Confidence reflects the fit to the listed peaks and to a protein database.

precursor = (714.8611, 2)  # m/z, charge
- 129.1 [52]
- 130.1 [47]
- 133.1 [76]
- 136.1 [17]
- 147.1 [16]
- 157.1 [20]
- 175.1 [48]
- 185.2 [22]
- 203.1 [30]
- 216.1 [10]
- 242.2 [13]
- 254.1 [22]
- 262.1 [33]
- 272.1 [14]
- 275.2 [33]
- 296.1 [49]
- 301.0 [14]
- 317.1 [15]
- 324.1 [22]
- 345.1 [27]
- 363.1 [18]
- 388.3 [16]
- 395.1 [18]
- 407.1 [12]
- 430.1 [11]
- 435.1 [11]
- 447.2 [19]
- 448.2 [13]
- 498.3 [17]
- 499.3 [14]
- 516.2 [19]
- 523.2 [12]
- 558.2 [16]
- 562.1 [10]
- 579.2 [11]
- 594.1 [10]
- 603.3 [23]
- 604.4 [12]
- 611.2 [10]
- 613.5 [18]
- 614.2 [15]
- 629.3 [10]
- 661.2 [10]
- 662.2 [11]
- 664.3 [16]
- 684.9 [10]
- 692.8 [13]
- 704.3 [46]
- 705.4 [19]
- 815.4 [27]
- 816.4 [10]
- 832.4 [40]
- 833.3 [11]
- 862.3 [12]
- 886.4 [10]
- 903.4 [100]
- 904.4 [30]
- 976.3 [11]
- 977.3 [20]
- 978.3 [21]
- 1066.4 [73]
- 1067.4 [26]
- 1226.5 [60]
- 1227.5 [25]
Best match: TTC(+57.02)YAQTSQIKK 99%
Modified residues: carbamidomethylation on C3 | Theoretical neutral mass: 1427.7079 Da | Precursor error: -0.2 ppm | Bond coverage: 11 of 11 | Residues whose order the peaks leave open: none
Annotated peaks: 147.1 y1+; 275.2 y2+; 388.3 y3+; 516.2 y4+; 603.3 y5+; 704.3 y6+; 832.4 y7+; 903.4 y8+; 1066.4 y9+; 1226.5 y10+; 664.3 y11++; 203.1 b2+; 363.1 b3+; 498.3 y4-H2O+; 815.4 y7-NH3+; 886.4 y8-NH3+; 579.2 b5-H2O+; 175.1 a2+; 136.1 immonium Y; 705.4 y6+ M+1; 816.4 y7-NH3+ M+1; 833.3 y7+ M+1; 904.4 y8+ M+1; 1067.4 y9+ M+1; 1227.5 y10+ M+1

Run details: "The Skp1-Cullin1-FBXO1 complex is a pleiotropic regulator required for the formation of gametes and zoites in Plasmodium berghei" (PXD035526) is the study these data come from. The sample analysed here came from Plasmodium berghei anka. Expect fragment mass errors of up to 0.5 m/z.